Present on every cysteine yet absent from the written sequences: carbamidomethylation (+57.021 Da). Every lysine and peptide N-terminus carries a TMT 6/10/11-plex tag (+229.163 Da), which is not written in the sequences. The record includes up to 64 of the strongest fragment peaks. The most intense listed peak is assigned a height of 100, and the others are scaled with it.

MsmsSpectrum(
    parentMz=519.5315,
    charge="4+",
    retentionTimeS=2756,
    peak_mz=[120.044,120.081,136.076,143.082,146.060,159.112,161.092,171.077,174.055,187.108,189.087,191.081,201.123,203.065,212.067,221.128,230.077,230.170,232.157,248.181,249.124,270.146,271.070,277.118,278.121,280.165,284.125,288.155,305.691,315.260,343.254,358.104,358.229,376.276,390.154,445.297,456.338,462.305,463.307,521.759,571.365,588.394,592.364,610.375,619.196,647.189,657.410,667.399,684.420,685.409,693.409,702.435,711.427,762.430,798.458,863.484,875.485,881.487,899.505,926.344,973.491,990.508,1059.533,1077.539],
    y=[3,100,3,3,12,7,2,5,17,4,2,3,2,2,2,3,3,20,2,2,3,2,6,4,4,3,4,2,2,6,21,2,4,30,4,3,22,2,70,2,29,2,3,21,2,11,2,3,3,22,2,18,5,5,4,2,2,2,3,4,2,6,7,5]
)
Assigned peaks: 376.276 -> y1 +K, 463.307 -> y2 +S, 232.157 -> y2++, 610.375 -> y3 +F, 305.691 -> y3++, 711.427 -> y4 +T, 798.458 -> y5 +S, 899.505 -> y6 +T, 343.254 -> b1 +L, 456.338 -> b2 +L, 571.365 -> b3 +D, 685.409 -> b4 +N, 875.485 -> b5 +W[Trp->Kynurenin], 990.508 -> b6 +D, 1077.539 -> b7 +S, 445.297 -> y2-H2O, 592.364 -> y3-H2O, 693.409 -> y4-H2O, 881.487 -> y6-H2O, 667.399 -> b4-H2O, 973.491 -> b6-NH3, 1059.533 -> b7-H2O, 315.260 -> a1, 657.410 -> a4, 159.112 -> int SV-CO, 161.092 -> int TS-CO, 171.077 -> int TS-H2O, 187.108 -> int SV, 189.087 -> int TS, 201.123 -> int VT, 203.065 -> int DS, 221.128 -> int TF-CO, 230.077 -> int DN, 249.124 -> int TF, 270.146 -> int SVT-H2O, 288.155 -> int SVT, 120.081 -> imm. F, 230.170 -> whole tag
Proposed peptide: LLDNW[Trp->Kynurenin]DSVTSTFSK
Conf.: 0.90
Not ruled out: none in contention
Calculated monoisotopic mass: 2074.0988 Da | Mass error: -0.9 ppm | Backbone bonds with an ion: 13 of 13 | Protein's organism: Homo sapiens | Observed mass: 2074.097 Da

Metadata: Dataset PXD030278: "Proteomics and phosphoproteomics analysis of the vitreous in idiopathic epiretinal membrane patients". Taxon: Homo sapiens. Experimental condition: material: vitreous humor. Digestion: trypsin. Fragmentation: HCD; instrument: Orbitrap Exploris 480.